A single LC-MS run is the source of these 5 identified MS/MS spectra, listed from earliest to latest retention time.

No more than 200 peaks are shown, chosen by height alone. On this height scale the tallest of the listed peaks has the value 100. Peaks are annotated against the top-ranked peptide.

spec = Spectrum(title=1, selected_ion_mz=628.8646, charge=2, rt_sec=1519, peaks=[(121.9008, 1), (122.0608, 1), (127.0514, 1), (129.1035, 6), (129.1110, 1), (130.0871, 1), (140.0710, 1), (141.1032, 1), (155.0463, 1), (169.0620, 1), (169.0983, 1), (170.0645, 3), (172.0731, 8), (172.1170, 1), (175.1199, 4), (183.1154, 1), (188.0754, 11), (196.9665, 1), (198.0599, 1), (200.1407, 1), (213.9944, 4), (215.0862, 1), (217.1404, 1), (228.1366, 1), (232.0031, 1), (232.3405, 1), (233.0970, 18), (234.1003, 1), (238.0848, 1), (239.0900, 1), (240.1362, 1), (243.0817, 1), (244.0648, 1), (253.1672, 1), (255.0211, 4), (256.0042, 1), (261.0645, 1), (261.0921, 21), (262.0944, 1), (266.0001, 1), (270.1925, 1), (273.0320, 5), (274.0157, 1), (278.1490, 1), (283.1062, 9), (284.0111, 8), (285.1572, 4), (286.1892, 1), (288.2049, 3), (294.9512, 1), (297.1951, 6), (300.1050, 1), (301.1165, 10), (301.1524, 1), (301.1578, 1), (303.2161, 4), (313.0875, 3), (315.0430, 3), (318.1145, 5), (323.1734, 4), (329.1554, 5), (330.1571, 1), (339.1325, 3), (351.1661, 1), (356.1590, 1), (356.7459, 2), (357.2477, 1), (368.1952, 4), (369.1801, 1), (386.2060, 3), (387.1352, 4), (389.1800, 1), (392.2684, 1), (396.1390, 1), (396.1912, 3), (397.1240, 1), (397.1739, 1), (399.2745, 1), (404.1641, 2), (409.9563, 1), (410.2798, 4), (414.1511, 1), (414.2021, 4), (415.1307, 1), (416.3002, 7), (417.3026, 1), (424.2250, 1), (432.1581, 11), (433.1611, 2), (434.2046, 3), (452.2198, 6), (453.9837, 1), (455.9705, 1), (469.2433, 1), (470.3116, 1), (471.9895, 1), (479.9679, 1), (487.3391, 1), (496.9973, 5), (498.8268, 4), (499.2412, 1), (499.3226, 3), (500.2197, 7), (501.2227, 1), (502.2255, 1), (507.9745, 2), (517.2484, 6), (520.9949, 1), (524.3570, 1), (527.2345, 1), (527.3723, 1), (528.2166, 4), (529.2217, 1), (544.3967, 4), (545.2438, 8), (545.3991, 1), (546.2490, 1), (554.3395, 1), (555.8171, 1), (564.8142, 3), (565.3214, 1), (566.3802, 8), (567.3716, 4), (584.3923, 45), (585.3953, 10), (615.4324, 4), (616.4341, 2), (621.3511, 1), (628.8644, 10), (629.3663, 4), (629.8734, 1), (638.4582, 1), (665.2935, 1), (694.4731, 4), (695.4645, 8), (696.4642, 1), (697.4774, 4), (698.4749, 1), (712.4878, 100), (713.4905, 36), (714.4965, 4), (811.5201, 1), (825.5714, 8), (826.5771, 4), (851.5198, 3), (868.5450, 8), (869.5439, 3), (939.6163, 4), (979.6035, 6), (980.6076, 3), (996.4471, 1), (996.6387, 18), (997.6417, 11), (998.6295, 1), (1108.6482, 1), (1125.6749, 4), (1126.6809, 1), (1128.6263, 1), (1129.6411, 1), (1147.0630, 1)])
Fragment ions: 129.1035: y1-18, 130.0871: y1-17, 141.1032: int PA-28, 169.0983: int PA, 172.0731: int GN, 200.1407: int AK, 228.1366: int NL, 233.0970: a2, 234.1003: a2 M+1, 243.0817: b2-18, 261.0921: b2, 262.0944: b2 M+1, 270.1925: int LR, 283.1062: int EGN-18, 285.1572: int GNL, 286.1892: y2-17, 297.1951: int PAK, 300.1050: b3-18, 301.1165: int EGN, 303.2161: y2, 318.1145: b3, 356.7459: y6(2+), 357.2477: y6(2+) M+1, 399.2745: y3-17, 404.1641: a4, 410.2798: int LPAK, 414.1511: b4-18, 414.2021: int EGNL, 415.1307: b4-17, 416.3002: y3, 417.3026: y3 M+1, 432.1581: b4, 433.1611: b4 M+1, 469.2433: b9-17(2+), 470.3116: y8(2+), 498.8268: y9(2+), 517.2484: a5, 527.2345: b5-18, 527.3723: y4-17, 528.2166: b5-17, 529.2217: b5-17 M+1, 544.3967: y4, 545.2438: b5, 545.3991: y4 M+1, 546.2490: b5 M+1, 554.3395: y10-18(2+), 555.8171: b10(2+), 566.3802: int PAKLR, 615.4324: y5, 616.4341: y5 M+1, 628.8644: precursor(2+), 629.3663: precursor(2+) M+1, 629.8734: precursor(2+) M+2, 695.4645: y6-17, 696.4642: y6-17 M+1, 712.4878: y6, 713.4905: y6 M+1, 714.4965: y6 M+2, 825.5714: y7, 826.5771: y7 M+1, 939.6163: y8, 979.6035: y9-17, 980.6076: y9-17 M+1, 996.6387: y9, 997.6417: y9 M+1, 1108.6482: y10-17, 1125.6749: y10, 1126.6809: y10 M+1
Proposed peptides:
1) MEGNLPAKLRK - 0.99

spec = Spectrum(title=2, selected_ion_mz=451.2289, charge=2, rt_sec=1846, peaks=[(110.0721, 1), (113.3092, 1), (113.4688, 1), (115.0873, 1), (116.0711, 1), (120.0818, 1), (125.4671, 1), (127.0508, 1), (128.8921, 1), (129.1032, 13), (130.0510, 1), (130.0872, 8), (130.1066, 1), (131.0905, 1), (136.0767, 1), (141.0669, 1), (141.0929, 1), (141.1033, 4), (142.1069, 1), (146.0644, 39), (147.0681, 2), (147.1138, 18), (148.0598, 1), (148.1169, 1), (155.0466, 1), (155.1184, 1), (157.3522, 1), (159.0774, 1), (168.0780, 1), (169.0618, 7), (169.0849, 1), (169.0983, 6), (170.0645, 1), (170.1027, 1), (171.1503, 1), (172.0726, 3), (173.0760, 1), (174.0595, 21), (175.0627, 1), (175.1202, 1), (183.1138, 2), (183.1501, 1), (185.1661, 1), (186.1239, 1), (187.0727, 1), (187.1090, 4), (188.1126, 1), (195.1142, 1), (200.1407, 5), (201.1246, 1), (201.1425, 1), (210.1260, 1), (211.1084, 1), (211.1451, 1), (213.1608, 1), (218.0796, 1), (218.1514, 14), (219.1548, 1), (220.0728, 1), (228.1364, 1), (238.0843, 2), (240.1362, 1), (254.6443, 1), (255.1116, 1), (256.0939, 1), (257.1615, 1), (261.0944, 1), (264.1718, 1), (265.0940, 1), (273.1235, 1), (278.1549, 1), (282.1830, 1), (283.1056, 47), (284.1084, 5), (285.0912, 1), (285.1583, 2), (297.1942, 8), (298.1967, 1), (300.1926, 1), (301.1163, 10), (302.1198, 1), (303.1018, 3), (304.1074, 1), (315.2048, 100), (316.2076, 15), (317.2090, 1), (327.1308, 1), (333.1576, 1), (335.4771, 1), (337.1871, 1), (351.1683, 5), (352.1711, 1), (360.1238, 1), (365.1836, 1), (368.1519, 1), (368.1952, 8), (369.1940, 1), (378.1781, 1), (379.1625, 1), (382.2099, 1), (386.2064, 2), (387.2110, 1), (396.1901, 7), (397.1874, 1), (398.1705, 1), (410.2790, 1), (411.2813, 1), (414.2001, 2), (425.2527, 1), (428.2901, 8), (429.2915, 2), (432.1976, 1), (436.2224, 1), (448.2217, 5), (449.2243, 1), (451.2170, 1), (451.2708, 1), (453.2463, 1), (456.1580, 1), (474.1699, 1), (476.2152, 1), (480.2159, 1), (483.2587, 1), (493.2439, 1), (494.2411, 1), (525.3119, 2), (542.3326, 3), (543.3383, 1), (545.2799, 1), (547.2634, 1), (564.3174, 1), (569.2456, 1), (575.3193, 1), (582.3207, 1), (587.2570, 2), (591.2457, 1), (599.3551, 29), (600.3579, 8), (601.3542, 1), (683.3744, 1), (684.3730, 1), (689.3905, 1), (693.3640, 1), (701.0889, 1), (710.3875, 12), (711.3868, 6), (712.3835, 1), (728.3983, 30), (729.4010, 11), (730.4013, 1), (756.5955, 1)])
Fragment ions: 129.1032: y1-18, 130.0872: y1-17, 130.1066: y1-18 M+1, 131.0905: y1-17 M+1, 141.1033: int PA-28, 142.1069: int PA-28 M+1, 146.0644: a1, 147.0681: a1 M+1, 147.1138: y1, 148.1169: y1 M+1, 159.0774: int EG-28, 169.0618: int EG-18, 169.0983: int PA, 170.0645: int EG-18 M+1, 170.1027: int PA M+1, 172.0726: int GN, 173.0760: int GN M+1, 174.0595: b1, 175.0627: b1 M+1, 183.1501: int LP-28, 187.0727: int EG, 200.1407: y2-18, 201.1246: y2-17, 201.1425: y2-18 M+1, 211.1451: int LP, 218.1514: y2, 219.1548: y2 M+1, 228.1364: int NL, 282.1830: int LPA, 283.1056: int EGN-18, 284.1084: int EGN-18 M+1, 285.0912: b2-18, 285.1583: int GNL, 297.1942: y3-18, 298.1967: y3-18 M+1, 301.1163: int EGN, 302.1198: int EGN M+1, 303.1018: b2, 304.1074: b2 M+1, 315.2048: y3, 316.2076: y3 M+1, 317.2090: y3 M+2, 360.1238: b3, 382.2099: int GNLP, 410.2790: y4-18, 411.2813: y4-18 M+1, 414.2001: int EGNL, 428.2901: y4, 429.2915: y4 M+1, 456.1580: b4-18, 474.1699: b4, 525.3119: y5-17, 542.3326: y5, 543.3383: y5 M+1, 569.2456: b5-18, 587.2570: b5, 599.3551: y6, 600.3579: y6 M+1, 710.3875: y7-18, 711.3868: y7-18 M+1, 728.3983: y7, 729.4010: y7 M+1, 730.4013: y7 M+2
Proposed peptides:
1) [+42.0106]-MEGNLPAK - 0.99

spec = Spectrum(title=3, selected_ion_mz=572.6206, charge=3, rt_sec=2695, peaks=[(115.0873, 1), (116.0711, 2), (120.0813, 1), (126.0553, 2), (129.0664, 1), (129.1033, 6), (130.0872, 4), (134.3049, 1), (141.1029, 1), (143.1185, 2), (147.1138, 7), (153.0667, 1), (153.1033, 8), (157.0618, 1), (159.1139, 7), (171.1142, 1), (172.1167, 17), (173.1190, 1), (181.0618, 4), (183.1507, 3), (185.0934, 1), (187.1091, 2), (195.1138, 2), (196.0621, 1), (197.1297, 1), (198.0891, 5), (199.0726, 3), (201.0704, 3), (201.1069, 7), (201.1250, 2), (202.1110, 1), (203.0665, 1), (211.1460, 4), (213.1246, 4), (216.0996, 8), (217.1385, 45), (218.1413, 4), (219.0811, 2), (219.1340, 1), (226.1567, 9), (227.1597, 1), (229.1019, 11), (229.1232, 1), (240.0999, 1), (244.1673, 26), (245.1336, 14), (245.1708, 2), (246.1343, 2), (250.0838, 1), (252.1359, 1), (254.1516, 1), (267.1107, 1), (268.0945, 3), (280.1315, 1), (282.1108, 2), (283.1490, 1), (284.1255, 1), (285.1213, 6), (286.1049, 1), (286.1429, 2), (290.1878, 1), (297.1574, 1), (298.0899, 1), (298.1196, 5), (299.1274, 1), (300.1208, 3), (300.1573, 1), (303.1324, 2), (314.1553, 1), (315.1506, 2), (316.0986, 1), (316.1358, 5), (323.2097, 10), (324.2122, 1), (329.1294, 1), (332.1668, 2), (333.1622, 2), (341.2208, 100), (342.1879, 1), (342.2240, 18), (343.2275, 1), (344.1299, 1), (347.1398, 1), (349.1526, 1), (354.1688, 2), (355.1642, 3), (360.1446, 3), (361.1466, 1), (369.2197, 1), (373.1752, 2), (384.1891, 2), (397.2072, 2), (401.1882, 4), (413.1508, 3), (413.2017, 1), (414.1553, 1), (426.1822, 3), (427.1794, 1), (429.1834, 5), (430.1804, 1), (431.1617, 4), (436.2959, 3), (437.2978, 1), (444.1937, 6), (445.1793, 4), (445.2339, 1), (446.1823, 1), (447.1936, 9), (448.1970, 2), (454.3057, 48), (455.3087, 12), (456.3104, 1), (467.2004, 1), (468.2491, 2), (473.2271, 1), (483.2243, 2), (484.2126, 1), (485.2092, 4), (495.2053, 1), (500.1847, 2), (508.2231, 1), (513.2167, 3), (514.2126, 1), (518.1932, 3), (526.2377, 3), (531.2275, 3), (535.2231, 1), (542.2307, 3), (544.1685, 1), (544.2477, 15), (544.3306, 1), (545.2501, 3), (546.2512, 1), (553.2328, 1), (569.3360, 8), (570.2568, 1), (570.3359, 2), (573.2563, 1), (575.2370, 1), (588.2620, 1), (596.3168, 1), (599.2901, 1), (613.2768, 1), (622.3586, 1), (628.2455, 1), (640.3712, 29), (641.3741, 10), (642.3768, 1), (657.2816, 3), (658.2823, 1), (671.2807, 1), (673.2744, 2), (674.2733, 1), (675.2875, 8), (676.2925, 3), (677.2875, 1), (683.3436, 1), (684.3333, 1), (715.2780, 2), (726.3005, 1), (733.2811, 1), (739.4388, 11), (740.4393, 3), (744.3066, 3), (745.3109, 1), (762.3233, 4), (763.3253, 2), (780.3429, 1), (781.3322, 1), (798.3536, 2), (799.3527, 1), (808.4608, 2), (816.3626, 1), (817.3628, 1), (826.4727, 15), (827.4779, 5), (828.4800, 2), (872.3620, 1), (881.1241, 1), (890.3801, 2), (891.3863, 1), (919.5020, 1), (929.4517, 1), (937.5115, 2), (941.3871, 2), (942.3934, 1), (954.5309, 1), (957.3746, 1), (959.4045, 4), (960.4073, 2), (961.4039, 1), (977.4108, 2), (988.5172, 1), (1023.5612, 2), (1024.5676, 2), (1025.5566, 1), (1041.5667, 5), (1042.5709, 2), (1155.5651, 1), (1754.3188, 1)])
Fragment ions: 129.1033: y1-18, 130.0872: y1-17, 147.1138: y1, 159.1139: int SV-28, 171.1142: y3(2+), 183.1507: int LP-28, 187.1091: int SV, 195.1138: int PP, 198.0891: int SQ-18, 201.0704: int MS-18, 201.1069: int PM-28, 201.1250: int LS, 202.1110: int PM-28 M+1, 203.0665: int SD, 211.1460: int LP, 216.0996: int SQ, 217.1385: a2, 218.1413: a2 M+1, 219.0811: int MS, 226.1567: y2-18, 227.1597: y2-18 M+1, 229.1019: int PM, 244.1673: y2, 245.1336: b2, 245.1708: y2 M+1, 246.1343: b2 M+1, 282.1108: int SDP-18, 285.1213: int SQS-18, 286.1429: int VAD, 300.1208: int SDP, 300.1573: int ADL, 303.1324: int SQS, 314.1553: b3-18, 316.1358: int PMS, 323.2097: y3-18, 324.2122: y3-18 M+1, 329.1294: int MSQ-18, 332.1668: b3, 341.2208: y3, 342.2240: y3 M+1, 343.2275: y3 M+2, 344.1299: int DPM, 347.1398: int MSQ, 373.1752: int SVAD, 429.1834: b4-18, 431.1617: int SDPM, 436.2959: y4-18, 437.2978: y4-18 M+1, 444.1937: int PMSQ, 447.1936: b4, 448.1970: b4 M+1, 454.3057: y4, 455.3087: y4 M+1, 456.3104: y4 M+2, 526.2377: b5-18, 531.2275: int PMSQS, 544.2477: b5, 545.2501: b5 M+1, 546.2512: b5 M+2, 569.3360: y5, 570.3359: y5 M+1, 622.3586: y6-18, 640.3712: y6, 641.3741: y6 M+1, 642.3768: y6 M+2, 657.2816: b6-18, 658.2823: b6-18 M+1, 675.2875: b6, 676.2925: b6 M+1, 684.3333: y13-17(2+), 739.4388: y7, 740.4393: y7 M+1, 744.3066: b7-18, 745.3109: b7-18 M+1, 762.3233: b7, 763.3253: b7 M+1, 808.4608: y8-18, 826.4727: y8, 827.4779: y8 M+1, 828.4800: y8 M+2, 872.3620: b8-18, 890.3801: b8, 891.3863: b8 M+1, 937.5115: y9-17, 954.5309: y9, 959.4045: b9-18, 960.4073: b9-18 M+1, 961.4039: b9-18 M+2, 977.4108: b9, 1023.5612: y10-18, 1024.5676: y10-18 M+1, 1041.5667: y10, 1042.5709: y10 M+1
Proposed peptides:
1) MLSDPMSQSVADLPPK - 0.99

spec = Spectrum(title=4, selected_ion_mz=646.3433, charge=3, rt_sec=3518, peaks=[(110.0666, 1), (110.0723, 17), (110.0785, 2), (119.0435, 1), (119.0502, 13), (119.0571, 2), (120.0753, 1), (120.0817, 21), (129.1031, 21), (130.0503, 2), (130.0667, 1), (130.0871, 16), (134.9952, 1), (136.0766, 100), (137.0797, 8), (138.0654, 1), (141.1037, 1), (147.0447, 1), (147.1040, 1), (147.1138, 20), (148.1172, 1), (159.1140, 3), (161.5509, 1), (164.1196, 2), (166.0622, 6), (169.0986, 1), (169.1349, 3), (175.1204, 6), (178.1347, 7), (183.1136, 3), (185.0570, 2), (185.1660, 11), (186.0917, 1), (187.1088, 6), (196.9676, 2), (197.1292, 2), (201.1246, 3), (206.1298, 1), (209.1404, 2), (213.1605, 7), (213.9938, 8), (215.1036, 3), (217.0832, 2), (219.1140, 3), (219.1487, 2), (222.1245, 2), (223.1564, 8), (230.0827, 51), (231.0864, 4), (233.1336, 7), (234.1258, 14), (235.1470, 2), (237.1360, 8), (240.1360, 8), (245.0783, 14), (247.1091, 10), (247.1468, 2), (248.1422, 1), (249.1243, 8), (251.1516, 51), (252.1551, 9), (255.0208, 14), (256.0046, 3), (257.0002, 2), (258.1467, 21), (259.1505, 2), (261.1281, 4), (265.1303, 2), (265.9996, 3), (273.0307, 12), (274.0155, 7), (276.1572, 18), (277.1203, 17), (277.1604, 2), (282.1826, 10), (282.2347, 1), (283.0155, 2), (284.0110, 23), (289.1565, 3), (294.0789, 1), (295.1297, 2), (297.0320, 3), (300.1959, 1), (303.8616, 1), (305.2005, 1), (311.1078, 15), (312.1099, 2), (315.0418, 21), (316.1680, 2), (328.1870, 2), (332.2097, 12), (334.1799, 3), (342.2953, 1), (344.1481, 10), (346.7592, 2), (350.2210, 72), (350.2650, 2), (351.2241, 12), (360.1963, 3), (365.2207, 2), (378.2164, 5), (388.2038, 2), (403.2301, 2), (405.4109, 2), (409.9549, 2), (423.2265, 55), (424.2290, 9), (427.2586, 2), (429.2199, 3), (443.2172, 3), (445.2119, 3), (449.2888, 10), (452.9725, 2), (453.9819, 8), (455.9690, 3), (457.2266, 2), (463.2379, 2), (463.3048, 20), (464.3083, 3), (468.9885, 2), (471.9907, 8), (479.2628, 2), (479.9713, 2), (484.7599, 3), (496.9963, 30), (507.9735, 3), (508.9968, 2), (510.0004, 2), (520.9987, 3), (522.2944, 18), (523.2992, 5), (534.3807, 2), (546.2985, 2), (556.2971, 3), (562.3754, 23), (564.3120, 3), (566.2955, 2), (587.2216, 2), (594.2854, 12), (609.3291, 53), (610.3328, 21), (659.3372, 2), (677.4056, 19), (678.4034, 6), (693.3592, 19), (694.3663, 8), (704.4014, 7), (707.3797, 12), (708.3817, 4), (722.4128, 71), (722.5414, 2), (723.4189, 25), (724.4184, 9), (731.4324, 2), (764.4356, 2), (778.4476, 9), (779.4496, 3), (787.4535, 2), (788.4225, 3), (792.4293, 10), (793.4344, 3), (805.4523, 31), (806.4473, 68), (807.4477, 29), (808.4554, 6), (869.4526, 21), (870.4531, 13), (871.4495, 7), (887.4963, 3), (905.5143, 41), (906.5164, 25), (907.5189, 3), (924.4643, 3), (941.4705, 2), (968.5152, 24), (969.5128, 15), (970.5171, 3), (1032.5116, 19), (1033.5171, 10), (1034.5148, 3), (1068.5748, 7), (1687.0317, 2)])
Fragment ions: 110.0723: imm. H, 120.0817: imm. F, 129.1031: y1-18, 130.0667: y2-17(2+), 130.0871: y1-17, 136.0766: imm. Y, 137.0797: imm. Y M+1, 147.1138: y1, 148.1172: y1 M+1, 159.1140: int SV-28, 169.0986: int SV-18, 183.1136: int LS-18, 185.1660: int VI-28, 187.1088: int SV, 201.1246: int LS, 209.1404: int HV-28, 213.1605: int VI, 215.1036: int VD, 217.0832: int DE-28, 219.1487: int VF-28, 223.1564: a2, 233.1336: int M[+15.9949]L-28, 237.1360: int HV, 245.0783: int DE, 247.1468: int VF, 249.1243: int FE-28, 251.1516: b2, 252.1551: b2 M+1, 258.1467: y2-18, 259.1505: y2-18 M+1, 261.1281: int M[+15.9949]L, 276.1572: y2, 277.1203: int FE, 277.1604: y2 M+1, 282.1826: int LSV-18, 300.1959: int LSV, 311.1078: int YM[+15.9949], 312.1099: int YM[+15.9949] M+1, 316.1680: int SVF-18, 328.1870: int IVD, 332.2097: b3-18, 334.1799: int SVF, 344.1481: int VDE, 350.2210: b3, 351.2241: b3 M+1, 423.2265: y3, 424.2290: y3 M+1, 427.2586: int VIVD, 443.2172: int VDEV, 449.2888: int HVIV, 463.3048: b4, 464.3083: b4 M+1, 522.2944: y4, 523.2992: y4 M+1, 534.3807: a5, 562.3754: b5, 566.2955: y9(2+), 609.3291: y5, 610.3328: y5 M+1, 677.4056: b6, 678.4034: b6 M+1, 704.4014: y6-18, 722.4128: y6, 723.4189: y6 M+1, 724.4184: y6 M+2, 778.4476: a7, 779.4496: a7 M+1, 805.4523: y7-64, 806.4473: b7, 807.4477: b7 M+1, 808.4554: b7 M+2, 869.4526: y7, 870.4531: y7 M+1, 871.4495: y7 M+2, 887.4963: b8-18, 905.5143: b8, 906.5164: b8 M+1, 907.5189: b8 M+2, 968.5152: y8-64, 969.5128: y8-64 M+1, 970.5171: y8-64 M+2, 1032.5116: y8, 1033.5171: y8 M+1, 1034.5148: y8 M+2, 1068.5748: b9
Proposed peptides:
1) LHVIVDEVYM[+15.9949]LSVFEK - 0.99

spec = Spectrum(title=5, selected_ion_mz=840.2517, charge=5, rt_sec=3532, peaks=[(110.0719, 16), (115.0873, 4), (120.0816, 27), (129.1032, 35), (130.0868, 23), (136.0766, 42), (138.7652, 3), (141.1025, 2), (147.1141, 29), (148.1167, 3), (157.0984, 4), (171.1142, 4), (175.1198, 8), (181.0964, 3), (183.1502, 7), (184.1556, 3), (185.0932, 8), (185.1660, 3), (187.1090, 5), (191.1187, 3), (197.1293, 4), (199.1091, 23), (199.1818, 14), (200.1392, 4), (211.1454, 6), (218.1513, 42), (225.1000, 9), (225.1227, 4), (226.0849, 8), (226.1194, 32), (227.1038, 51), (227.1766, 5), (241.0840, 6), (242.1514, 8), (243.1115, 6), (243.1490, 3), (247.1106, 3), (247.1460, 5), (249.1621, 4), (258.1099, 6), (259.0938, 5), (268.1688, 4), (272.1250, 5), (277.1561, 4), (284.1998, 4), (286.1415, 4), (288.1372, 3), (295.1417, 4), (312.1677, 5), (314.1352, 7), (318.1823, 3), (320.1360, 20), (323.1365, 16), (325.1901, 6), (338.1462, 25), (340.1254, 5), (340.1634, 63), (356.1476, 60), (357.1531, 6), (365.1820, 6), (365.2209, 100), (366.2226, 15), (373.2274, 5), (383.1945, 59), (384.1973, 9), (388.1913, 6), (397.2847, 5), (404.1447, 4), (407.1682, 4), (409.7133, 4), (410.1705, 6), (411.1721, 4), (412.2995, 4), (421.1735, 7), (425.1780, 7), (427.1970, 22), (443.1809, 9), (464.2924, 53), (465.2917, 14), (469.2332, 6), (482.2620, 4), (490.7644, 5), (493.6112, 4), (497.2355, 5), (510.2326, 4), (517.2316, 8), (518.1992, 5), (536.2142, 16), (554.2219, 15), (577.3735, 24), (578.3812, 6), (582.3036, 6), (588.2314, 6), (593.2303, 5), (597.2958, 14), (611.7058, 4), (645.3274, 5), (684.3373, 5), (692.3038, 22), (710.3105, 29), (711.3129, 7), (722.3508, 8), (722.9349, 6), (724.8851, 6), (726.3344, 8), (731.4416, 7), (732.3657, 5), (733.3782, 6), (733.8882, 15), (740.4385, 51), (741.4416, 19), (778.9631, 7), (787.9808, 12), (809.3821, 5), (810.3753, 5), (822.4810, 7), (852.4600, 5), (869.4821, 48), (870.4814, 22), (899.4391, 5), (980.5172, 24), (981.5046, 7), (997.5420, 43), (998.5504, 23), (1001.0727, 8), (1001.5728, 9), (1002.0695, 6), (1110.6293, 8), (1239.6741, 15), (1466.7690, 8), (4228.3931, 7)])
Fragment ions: 110.0719: imm. H, 120.0816: imm. F, 129.1032: y1-18, 130.0868: y1-17, 136.0766: imm. Y, 147.1141: y1, 148.1167: y1 M+1, 157.0984: int GV, 171.1142: int GL, 183.1502: int PL-28, 185.0932: int SP, 199.1091: int PE-28, 199.1818: int LI-28, 200.1392: y2-18, 211.1454: int PL, 218.1513: y2, 225.1000: int HS, 226.1194: int PQ, 227.1038: int PE, 227.1766: int LI, 241.0840: int EE-18, 242.1514: int LQ, 243.1115: int QN, 247.1460: int VF, 249.1621: int YL-28, 258.1099: int QE, 259.0938: int EE, 268.1688: int PLG, 272.1250: int GDV, 277.1561: int YL, 284.1998: int GLI, 286.1415: int EGV, 314.1352: int SPE, 318.1823: int VFA, 320.1360: b3-18, 325.1901: int NPL, 338.1462: b3, 340.1634: int PQN, 356.1476: int PEE, 357.1531: int PEE M+1, 365.2209: y3, 366.2226: y3 M+1, 383.1945: int PLGD, 384.1973: int PLGD M+1, 397.2847: int GLIL, 407.1682: b4-18, 421.1735: int QEY, 425.1780: b4, 427.1970: int SPQN, 443.1809: int SPEE, 464.2924: y4, 465.2917: y4 M+1, 469.2332: b9(2+), 482.2620: int PLGDV, 490.7644: y8-17(2+), 536.2142: b5-18, 554.2219: b5, 577.3735: y5, 578.3812: y5 M+1, 593.2303: b6-18, 597.2958: int PEELQ, 645.3274: int PLGDVY, 692.3038: b7-18, 710.3105: b7, 711.3129: b7 M+1, 724.8851: y12-17(2+), 726.3344: int PEELQE, 731.4416: b14(2+), 733.3782: y12(2+), 740.4385: y6, 741.4416: y6 M+1, 778.9631: b15-18(2+), 787.9808: b15(2+), 822.4810: b16-18(2+), 852.4600: y7-17, 869.4821: y7, 870.4814: y7 M+1, 899.4391: y15-17(2+), 980.5172: y8-17, 997.5420: y8, 998.5504: y8 M+1, 1001.0727: b19(2+), 1001.5728: b19(2+) M+1, 1002.0695: b19(2+) M+2, 1110.6293: y9, 1239.6741: y10
Proposed peptides:
1) EAHSEGVKVKGLILISPQNPLGDVYSPEELQEYLVFAK - 0.90

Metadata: Species sampled: Homo sapiens. The digestion used trypsin. Fragmentation was carried out by HCD.